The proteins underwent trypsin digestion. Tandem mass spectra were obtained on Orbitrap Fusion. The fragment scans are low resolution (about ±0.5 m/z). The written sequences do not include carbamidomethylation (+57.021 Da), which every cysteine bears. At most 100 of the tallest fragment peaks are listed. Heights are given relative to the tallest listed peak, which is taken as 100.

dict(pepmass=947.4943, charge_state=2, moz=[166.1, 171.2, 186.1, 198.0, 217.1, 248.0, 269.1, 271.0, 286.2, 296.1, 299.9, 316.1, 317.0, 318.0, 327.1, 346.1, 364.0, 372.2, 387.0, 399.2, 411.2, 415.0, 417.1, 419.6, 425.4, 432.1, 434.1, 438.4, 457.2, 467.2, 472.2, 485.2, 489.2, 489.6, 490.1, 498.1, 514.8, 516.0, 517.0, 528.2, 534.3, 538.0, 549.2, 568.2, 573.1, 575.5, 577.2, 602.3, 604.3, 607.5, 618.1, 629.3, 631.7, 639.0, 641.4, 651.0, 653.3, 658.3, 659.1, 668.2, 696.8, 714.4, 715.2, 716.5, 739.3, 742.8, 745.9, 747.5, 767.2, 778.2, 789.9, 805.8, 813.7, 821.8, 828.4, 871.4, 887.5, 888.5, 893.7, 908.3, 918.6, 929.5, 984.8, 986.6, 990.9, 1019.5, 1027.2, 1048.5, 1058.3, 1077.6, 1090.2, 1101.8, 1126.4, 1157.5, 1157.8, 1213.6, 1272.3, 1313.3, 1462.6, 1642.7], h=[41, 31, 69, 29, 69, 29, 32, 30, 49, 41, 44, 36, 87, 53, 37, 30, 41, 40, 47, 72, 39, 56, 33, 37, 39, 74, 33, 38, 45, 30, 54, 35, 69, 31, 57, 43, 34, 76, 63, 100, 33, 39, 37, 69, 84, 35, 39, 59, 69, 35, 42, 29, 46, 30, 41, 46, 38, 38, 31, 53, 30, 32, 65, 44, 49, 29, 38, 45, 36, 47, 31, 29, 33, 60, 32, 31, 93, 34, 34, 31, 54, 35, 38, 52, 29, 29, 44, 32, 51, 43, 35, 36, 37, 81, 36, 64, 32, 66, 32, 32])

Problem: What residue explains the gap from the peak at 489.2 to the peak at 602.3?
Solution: The observed gap, 113.1, agrees with the residue mass of leucine or isoleucine (L/I), 113.1.

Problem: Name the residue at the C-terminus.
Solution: Lysine (K).

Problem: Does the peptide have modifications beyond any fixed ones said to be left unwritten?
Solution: No, none.

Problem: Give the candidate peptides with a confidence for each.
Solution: TDSETFGGLVTALIGDIGK (very high)

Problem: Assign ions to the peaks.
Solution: 887.5 is y9, 317.0 is y3, 432.1 is y4, 217.1 is b2, 489.2 is y5, 186.1 is y2-H2O, 715.2 is y7, 1213.6 is y13, 602.3 is y6, 986.6 is y10, 607.5 is y13(2+), 888.5 is y9 M+1, 534.3 is b5, 1462.6 is b15, 908.3 is b9

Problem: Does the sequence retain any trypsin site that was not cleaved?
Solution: Zero.

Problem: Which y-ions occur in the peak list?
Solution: y3, y4, y5, y6, y7, y9, y10 and y13.